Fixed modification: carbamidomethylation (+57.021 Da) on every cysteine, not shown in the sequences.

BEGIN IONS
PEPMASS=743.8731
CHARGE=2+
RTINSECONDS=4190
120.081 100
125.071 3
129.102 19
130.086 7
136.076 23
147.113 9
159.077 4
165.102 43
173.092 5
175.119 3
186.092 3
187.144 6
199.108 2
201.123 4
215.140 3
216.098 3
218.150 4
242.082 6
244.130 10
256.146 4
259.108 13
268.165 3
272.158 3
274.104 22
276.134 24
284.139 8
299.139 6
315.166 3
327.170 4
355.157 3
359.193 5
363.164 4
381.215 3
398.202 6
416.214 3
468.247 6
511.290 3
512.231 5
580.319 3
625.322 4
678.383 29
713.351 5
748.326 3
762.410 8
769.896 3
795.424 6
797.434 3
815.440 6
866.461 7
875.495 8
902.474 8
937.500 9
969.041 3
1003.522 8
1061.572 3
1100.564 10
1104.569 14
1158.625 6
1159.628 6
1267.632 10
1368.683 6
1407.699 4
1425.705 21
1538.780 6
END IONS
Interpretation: TGDIYAAGILSYDK [0.99]
PTMs: none
Elemental formula: C67H103N15O23
Calculated monoisotopic mass: 1485.7351 Da
Mass error: -2.3 ppm
Share of listed intensity explained: 24%
Bond coverage: 9 of 13
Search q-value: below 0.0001
From protein: Haptoglobin (hp, A0A1Z1ED57)
Taxon: Dicentrarchus labrax
Measured neutral mass: 1485.732 Da
Fragment ions: 129.102 (y1-H2O), 130.086 (y1-NH3), 136.076 (imm. Y), 147.113 (y1), 159.077 (b2), 244.130 (y2-H2O), 274.104 (b3), 363.164 (internal YAAG), 512.231 (y4), 625.322 (y5), 795.424 (y7), 866.461 (y8), 937.500 (y9), 1100.564 (y10)
Likely also present: YYPWISQTTGIR (2+, m/z 742.88): 175.119 (y1), 762.410 (y7), 875.495 (y8), 1061.572 (y9), 1158.625 (y10)

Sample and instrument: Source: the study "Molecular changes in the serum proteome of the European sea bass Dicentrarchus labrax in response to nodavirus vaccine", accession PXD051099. The specimen is from Dicentrarchus labrax. Conditions of this sample: material: blood serum. Proteins were cut into peptides with trypsin. Data acquired on Orbitrap Exploris 480.